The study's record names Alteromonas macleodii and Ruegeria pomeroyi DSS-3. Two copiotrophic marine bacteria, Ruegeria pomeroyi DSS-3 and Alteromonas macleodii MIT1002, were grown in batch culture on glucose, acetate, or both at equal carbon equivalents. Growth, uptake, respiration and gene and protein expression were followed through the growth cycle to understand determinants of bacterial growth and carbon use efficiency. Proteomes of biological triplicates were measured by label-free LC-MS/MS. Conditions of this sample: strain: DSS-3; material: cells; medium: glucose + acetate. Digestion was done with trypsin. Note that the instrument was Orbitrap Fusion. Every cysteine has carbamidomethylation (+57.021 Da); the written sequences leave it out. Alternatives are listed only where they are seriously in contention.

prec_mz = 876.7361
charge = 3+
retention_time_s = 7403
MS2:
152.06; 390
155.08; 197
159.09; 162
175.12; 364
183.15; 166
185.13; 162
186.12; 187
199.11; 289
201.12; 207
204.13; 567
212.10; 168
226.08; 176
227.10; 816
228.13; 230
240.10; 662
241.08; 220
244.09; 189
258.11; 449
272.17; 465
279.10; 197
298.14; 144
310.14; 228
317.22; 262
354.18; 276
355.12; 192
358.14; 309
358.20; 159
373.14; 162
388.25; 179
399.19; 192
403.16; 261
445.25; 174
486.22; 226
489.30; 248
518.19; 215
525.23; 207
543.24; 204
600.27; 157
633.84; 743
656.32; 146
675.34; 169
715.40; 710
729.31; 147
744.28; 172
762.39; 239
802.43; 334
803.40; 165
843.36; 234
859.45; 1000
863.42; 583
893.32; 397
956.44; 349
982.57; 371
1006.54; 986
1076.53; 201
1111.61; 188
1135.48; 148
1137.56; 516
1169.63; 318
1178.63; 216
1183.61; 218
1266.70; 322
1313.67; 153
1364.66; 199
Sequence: EQYDPEMLEENLMFGSPETAIGK [99%]
Formula: C114H174N26O41S2 | Calculated mass: 2627.1771 Da | Error: +3.6 ppm | Intensity explained: 40% | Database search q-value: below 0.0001 | Measured neutral mass: 2627.186 Da | Residues whose order the peaks leave open: E1-Q2, Y3-M7, L8-L12, M13-F14, P17-E18, G22-K23
Explained peaks:
mz,ion
186.12,y2-18
204.13,y2
240.10,b2-18
241.08,b2-17
258.11,b2
317.22,y3
355.12,int. EEN-18
358.14,int. PEM
358.20,y7^2
373.14,int. EEN
388.25,y4
399.19,int. PETA
403.16,b3-18
486.22,int. LEEN
489.30,y5
518.19,b4-18
715.40,y7
729.31,int. PEMLEE
744.28,b6-18
802.43,y8
859.45,y9
893.32,b7
1137.56,y11